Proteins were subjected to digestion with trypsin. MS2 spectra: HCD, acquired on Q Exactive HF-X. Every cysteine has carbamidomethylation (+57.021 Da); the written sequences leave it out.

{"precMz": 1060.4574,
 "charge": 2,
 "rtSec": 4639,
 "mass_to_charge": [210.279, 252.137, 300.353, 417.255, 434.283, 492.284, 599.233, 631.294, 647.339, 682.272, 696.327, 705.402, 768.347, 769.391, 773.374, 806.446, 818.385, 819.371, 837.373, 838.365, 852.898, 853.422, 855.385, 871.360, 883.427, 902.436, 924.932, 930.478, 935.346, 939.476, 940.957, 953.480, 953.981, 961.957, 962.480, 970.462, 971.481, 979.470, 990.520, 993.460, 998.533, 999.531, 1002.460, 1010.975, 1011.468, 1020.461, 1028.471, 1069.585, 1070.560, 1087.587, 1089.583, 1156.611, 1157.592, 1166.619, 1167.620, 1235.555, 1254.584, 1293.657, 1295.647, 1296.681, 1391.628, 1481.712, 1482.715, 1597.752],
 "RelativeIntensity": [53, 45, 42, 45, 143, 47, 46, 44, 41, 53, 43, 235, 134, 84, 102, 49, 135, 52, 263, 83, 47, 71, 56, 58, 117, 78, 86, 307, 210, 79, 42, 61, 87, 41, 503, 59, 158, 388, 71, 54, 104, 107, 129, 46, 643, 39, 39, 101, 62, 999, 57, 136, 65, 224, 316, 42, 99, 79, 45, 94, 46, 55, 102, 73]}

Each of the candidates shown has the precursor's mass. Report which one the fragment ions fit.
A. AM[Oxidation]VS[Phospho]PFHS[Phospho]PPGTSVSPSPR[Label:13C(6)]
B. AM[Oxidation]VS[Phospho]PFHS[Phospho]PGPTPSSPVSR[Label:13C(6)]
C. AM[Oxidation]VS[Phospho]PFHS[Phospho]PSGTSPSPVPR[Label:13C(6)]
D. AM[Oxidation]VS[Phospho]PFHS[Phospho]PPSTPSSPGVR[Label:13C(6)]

Choice D, AM[Oxidation]VS[Phospho]PFHS[Phospho]PPSTPSSPGVR[Label:13C(6)].

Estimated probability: 0.99
Peak identities:
1087.587 y11
1011.468 p-H3PO4²⁺
705.402 y7
935.346 b8-H3PO4
434.283 y4
1156.611 y12-H3PO4
818.385 y15²⁺
768.347 b7-H3PO4
1069.585 y11-H2O
1254.584 y12
769.391 y15-H3PO4²⁺
1293.657 y13-H3PO4
902.436 y17-H3PO4²⁺
990.520 y10
1070.560 y11-NH3
806.446 y8
852.898 y16-H3PO4²⁺
1391.628 y13
417.255 y4-NH3
631.294 b6-H3PO4
696.327 y13²⁺
647.339 y13-H3PO4²⁺